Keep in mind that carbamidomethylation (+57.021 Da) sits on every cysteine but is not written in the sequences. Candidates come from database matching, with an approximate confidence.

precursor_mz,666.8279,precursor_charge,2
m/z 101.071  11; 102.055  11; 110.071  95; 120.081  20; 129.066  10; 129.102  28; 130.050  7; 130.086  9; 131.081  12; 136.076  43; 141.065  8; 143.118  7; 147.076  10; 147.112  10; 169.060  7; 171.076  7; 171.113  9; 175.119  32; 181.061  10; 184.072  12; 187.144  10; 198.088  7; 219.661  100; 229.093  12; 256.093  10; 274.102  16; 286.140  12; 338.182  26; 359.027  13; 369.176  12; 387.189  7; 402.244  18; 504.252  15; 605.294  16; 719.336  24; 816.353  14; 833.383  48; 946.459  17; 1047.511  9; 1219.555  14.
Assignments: 175.119: y1, 504.252: y4, 605.294: y5, 719.336: y6, 833.383: y7, 946.459: y8, 1047.511: y9, 1219.555: y11, 171.113: b2, 286.140: b3, 387.189: b4, 816.353: y7-NH3, 369.176: b4-H2O, 143.118: a2, 256.093: GDT-H2O internal, 274.102: GDT internal, 101.071: Q immonium
Likeliest peptide: IGDTLNNTSNQR
Match confidence: high
PTMs: none
Chemical formula: C52H89N19O22
Theoretical neutral mass: 1331.6430 Da
Precursor mass error: -1.3 ppm
Explained intensity: 36%
Cleavages seen: 9 of 11
Protein's organism: Plasmodium falciparum

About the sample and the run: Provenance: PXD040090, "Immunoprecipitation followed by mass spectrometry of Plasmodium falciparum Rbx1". Organism(s): Plasmodium falciparum 3D7. Recorded for this sample: genotype: episomal PfRbx1-myc expression; treatment: Myc-Trap immunoprecipitation; extract: anti-Myc immunoprecipitate eluate. Proteolysis was carried out with trypsin. Instrument = Q Exactive HF; fragmentation = HCD.